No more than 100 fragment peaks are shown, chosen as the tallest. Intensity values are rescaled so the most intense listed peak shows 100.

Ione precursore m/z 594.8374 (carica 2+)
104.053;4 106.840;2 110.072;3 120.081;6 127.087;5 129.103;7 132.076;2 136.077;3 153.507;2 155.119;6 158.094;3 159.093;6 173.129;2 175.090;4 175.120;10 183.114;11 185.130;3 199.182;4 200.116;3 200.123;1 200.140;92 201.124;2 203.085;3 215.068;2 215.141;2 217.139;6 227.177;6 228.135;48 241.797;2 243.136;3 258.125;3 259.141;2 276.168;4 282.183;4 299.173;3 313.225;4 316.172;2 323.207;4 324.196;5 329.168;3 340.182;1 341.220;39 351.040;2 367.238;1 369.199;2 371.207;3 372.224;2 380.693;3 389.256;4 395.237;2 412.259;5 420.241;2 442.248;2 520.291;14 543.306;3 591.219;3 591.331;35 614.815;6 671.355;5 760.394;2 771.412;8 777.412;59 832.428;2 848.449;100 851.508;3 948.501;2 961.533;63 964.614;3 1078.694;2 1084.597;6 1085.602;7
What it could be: {"NLLAWAMLTR": "very strong"}
Modifications: none
Intensity explained: 79%
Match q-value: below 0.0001
Species: Nitratidesulfovibrio vulgaris
Interpreted peaks:
- 104.053: imm M
- 158.094: y1-NH3+
- 159.093: imm W
- 175.090: int AM-CO
- 175.120: y1+
- 185.130: int LA
- 199.182: int LL-CO
- 200.140: a2+
- 203.085: int AM
- 215.141: int LT
- 227.177: int LL
- 228.135: b2+
- 258.125: int AW
- 259.141: y2-NH3+
- 276.168: y2+
- 313.225: a3+
- 316.172: int AML
- 323.207: b3-H2O+
- 324.196: b3-NH3+
- 341.220: b3+
- 371.207: int LAW
- 372.224: y3-NH3+
- 380.693: y6-NH3++
- 389.256: y3+
- 412.259: b4+
- 442.248: int LAWA
- 520.291: y4+
- 591.331: y5+
- 777.412: y6+
- 848.449: y7+
- 961.533: y8+

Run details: Species listed for the study: Nitratidesulfovibrio vulgaris str. Hildenborough and Methanococcus maripaludis S2. The sample: material: whole cells; medium: CCMA medium, anaerobic, 37 °C; time: stationary phase. The protease used was trypsin. Spectra from Orbitrap Exploris 480, fragmentation method HCD.